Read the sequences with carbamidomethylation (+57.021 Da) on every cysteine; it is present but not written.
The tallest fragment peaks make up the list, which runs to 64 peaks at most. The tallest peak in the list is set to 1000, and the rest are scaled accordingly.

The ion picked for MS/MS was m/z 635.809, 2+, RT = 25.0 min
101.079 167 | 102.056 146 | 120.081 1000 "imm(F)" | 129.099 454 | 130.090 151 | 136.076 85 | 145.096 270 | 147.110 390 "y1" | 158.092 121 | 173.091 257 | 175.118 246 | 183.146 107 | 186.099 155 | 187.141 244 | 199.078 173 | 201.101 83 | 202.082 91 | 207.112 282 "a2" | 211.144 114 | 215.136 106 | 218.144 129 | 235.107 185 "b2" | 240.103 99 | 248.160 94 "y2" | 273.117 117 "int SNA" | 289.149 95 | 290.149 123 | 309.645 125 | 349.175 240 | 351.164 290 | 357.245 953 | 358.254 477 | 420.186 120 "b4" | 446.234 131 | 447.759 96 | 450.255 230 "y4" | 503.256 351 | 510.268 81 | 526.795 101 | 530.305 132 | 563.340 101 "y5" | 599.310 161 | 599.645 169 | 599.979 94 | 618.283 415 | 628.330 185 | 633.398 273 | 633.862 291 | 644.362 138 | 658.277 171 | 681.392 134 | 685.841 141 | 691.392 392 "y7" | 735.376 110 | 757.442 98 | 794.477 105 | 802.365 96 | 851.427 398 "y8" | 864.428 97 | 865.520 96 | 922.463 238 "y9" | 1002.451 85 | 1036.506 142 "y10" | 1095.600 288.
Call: FSNACGAITTTK (99%)
Modifications: only the fixed ones | Theoretical neutral mass: 1269.6023 Da | Matched intensity: 28% | Backbone bonds with an ion: 8 of 11 | Protein: fructokinase (GSMUA_147750.1, A0A804JBI3) | Position in protein: 296-307 | Precursor neutral mass: 1269.603 Da | Residues whose order the peaks leave open: F1-S2, G6-A7

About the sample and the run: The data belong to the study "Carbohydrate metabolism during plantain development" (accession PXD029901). Sample organism: Musa AAB Group. Fruit pulp proteomes of two plantain banana cultivars were followed from bunch emergence to maturity to study starch and sugar synthesis and breakdown. Five plants per cultivar were sampled repeatedly, one fruit per plant, at successive weeks after bunch emergence (6 to 12 weeks analysed by proteomics), combined with metabolite quantification and flux modelling. Lyophilized fruit pulp; phenol extraction with ammonium acetate precipitation; 20 µg protein trypsin digested, C18 spin column cleanup; Ultimate 3000 UPLC with Q Exactive Orbitrap; label-free quantification in Progenesis with Mascot search. Proteolysis: trypsin. Which instrument? Q Exactive.